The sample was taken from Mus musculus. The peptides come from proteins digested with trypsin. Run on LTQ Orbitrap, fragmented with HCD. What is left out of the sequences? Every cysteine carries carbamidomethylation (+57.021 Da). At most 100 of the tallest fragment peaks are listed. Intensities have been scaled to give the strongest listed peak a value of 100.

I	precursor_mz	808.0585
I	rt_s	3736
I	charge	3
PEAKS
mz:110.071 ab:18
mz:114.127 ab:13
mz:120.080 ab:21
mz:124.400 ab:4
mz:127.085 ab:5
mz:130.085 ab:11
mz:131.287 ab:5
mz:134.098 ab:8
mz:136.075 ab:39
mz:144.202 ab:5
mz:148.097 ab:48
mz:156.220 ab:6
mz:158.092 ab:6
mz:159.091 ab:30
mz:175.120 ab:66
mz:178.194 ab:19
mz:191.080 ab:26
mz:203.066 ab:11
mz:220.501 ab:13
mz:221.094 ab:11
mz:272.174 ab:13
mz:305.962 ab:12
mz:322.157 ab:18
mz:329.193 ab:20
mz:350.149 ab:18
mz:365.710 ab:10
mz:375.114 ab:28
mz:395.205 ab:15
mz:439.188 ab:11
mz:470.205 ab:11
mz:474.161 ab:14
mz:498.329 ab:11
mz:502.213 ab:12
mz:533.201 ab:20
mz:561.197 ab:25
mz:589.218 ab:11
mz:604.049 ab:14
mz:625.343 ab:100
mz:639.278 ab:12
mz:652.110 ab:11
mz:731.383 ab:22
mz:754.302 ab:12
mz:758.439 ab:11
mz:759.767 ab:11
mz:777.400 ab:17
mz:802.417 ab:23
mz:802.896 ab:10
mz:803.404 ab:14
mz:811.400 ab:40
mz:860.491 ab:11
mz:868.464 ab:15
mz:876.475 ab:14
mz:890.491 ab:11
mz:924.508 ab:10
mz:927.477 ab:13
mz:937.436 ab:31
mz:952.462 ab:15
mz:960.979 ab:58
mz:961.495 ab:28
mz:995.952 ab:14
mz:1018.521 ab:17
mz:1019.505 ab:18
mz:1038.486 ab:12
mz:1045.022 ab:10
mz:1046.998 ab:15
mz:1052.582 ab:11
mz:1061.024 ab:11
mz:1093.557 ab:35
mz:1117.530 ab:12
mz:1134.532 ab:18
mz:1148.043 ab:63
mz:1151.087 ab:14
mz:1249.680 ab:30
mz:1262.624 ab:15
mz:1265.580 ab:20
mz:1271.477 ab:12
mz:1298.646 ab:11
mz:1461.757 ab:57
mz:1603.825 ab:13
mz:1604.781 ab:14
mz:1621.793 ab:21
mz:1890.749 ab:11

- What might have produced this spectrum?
  [Dimethyl]-VSDGDWICPDK[Dimethyl]K[Dimethyl]CGNVNFAR
ID confidence: highly likely
Alternatives: none

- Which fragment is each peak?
    175.120 y1
  777.400 y7
  937.436 y8
  1093.557 y9
  1249.680 y10
  625.343 y10²⁺
  1461.757 y12
  731.383 y12²⁺
  1621.793 y13
  811.400 y13²⁺
  960.979 y15²⁺
  1046.998 y17²⁺
  1148.043 y19²⁺
  502.213 b5
  158.092 y1-NH3
  1604.781 y13-NH3
  952.462 y15-NH3²⁺
  1038.486 y17-NH3²⁺
  203.066 internal SD
  375.114 internal SDGD
  474.161 internal DGDW
  120.080 imm F
  159.091 imm W

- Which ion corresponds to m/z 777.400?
  m/z: 777.400 | Ion: y7 | Description: the last 7 residues (GNVNFAR), charge 1+

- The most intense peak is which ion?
  m/z: 625.343 | Ion: y10²⁺ | Description: the last 10 residues (KKCGNVNFAR), charge 2+